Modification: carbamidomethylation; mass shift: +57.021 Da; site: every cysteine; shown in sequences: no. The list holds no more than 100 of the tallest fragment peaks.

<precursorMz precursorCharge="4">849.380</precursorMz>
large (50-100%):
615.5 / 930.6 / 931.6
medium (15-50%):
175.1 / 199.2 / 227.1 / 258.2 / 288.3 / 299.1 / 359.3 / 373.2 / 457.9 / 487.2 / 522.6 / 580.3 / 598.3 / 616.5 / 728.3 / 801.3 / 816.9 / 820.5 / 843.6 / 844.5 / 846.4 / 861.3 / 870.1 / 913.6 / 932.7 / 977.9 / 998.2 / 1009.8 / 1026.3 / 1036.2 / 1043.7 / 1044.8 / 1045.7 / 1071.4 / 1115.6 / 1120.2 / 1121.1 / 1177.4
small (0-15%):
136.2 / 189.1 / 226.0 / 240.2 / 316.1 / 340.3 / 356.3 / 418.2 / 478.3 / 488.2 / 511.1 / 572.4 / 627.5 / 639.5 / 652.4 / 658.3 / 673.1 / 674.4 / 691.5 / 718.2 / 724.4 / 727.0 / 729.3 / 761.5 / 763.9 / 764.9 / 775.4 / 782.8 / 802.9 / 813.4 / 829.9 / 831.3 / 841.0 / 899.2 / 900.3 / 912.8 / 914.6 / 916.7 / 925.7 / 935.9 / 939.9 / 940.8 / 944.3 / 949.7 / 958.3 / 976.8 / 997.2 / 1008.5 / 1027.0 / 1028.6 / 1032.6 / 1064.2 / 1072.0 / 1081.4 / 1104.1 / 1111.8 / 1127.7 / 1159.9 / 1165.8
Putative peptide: TSSGS(+79.97)DTDIYSFHSATEQEDLLSDIQQAIR - speculative; or TSS(+79.97)GSDTDIYSFHSATEQEDLLSDIQQAIR - speculative; or TSSGSDT(+79.97)DIYSFHSATEQEDLLSDIQQAIR - speculative; or TS(+79.97)SGSDTDIYSFHSATEQEDLLSDIQQAIR - speculative
These differ only in where the modification sits.
Protein match: Formin-2 (FMN2, Q9NZ56); Organism: Homo sapiens
Fragment matches (best match):
imm(Y) 136.2
y1+ 175.1
b2+ 189.1
b3-H2O+ 258.2
y2+ 288.3
y3+ 359.3
y4+ 487.2
y4+ isotope 488.2
y5+ 615.5
y5+ isotope 616.5
b8+ 831.3
y7+ 843.6
y7+ isotope 844.5
b9-H3PO4+ 846.4
y8+ 930.6
b9+ 944.3
b18++ 998.2
y9+ 1043.7
y9+ isotope 1044.8
b20++ 1120.2
b21-H3PO4++ 1127.7

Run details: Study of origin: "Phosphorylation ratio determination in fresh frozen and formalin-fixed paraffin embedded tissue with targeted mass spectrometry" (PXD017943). Organism of origin: Homo sapiens. Recorded for this sample: material: fresh frozen brain tissue; clinical group: glioblastoma multiforme. The instrument used was Orbitrap Fusion Lumos. Expect fragment mass errors of up to 0.5 m/z.